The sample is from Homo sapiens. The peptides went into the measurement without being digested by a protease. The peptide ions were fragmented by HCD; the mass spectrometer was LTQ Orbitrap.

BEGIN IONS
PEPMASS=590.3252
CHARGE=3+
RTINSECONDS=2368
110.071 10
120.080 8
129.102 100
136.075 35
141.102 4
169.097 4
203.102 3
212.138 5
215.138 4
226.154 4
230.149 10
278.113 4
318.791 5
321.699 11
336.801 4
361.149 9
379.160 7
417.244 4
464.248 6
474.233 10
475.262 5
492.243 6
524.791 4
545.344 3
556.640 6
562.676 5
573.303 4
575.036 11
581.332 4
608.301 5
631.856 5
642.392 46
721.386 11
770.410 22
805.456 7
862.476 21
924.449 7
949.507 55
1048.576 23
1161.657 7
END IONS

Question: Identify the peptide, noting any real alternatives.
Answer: TKGGYTLVSGYPKRLE, 0.98

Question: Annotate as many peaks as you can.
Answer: imm. Y (136.075); b2-18 (212.138); internal TL (215.138); internal PK (226.154); b2 (230.149); internal GGY (278.113); y5(2+) (321.699); internal GGYT (379.160); y3 (417.244); y8(2+) (475.262); y9(2+) (524.791); y4 (545.344); y15(3+) (556.640); y10(2+) (581.332); b6 (608.301); y11(2+) (631.856); y5 (642.392); b7 (721.386); y14(2+) (770.410); y6 (805.456); y7 (862.476); y8 (949.507); y9 (1048.576); y10 (1161.657)